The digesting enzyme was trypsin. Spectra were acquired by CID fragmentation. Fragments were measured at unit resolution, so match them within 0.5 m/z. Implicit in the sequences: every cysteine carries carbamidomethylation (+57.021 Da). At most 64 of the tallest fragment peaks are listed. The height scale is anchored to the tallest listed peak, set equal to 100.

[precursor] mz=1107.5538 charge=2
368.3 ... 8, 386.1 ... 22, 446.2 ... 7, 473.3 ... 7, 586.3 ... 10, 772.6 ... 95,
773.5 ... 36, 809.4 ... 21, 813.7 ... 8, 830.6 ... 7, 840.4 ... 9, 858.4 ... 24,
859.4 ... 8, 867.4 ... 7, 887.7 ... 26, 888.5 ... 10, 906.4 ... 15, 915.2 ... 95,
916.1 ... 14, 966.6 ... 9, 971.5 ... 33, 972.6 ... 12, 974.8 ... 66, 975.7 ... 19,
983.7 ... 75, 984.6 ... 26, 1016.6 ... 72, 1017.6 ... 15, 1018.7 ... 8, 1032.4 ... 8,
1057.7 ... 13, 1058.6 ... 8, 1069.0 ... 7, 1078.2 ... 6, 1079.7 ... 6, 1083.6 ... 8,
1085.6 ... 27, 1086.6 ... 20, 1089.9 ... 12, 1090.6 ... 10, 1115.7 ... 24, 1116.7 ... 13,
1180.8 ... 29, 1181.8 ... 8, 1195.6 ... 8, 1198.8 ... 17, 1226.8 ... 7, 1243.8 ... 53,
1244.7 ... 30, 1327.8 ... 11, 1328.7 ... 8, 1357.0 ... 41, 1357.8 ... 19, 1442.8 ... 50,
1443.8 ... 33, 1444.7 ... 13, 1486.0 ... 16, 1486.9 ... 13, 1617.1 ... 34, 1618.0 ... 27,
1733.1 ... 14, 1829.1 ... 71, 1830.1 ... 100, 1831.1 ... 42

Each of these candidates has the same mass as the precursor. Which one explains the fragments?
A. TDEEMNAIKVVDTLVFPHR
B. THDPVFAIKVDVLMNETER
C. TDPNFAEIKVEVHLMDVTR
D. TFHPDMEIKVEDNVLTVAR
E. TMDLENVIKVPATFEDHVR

Answer: D, TFHPDMEIKVEDNVLTVAR. Matched b and y ion counts: 3 for A, 0 for B, 5 for C, 20 for D and 4 for E.

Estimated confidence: 99%
Explained peaks: [(446.2, "y4"), (772.6, "y7 +NVL"), (887.7, "y8 +D"), (1016.6, "y9 +E"), (1115.7, "y10 +V"), (1243.8, "y11 +K"), (1357.0, "y12 +I"), (1486.0, "y13 +E"), (1617.1, "y14 +M"), (1829.1, "y16 +PD"), (915.2, "y16^2"), (983.7, "y17^2 +H"), (386.1, "b3 +TFH"), (858.4, "b7"), (971.5, "b8 +I"), (1198.8, "b10 +KV"), (1327.8, "b11 +E"), (1442.8, "b12 +D"), (1226.8, "y11-NH3"), (974.8, "y17-H2O^2"), (368.3, "b3-H2O"), (840.4, "b7-H2O"), (1180.8, "b10-H2O"), (830.6, "a7"), (773.5, "y7 isotope"), (859.4, "b7 isotope"), (888.5, "y8 isotope"), (972.6, "b8 isotope"), (1017.6, "y9 isotope"), (1116.7, "y10 isotope"), (1181.8, "b10-H2O isotope"), (1244.7, "y11 isotope"), (1328.7, "b11 isotope"), (1357.8, "y12 isotope"), (1443.8, "b12 isotope"), (1486.9, "y13 isotope"), (1618.0, "y14 isotope")]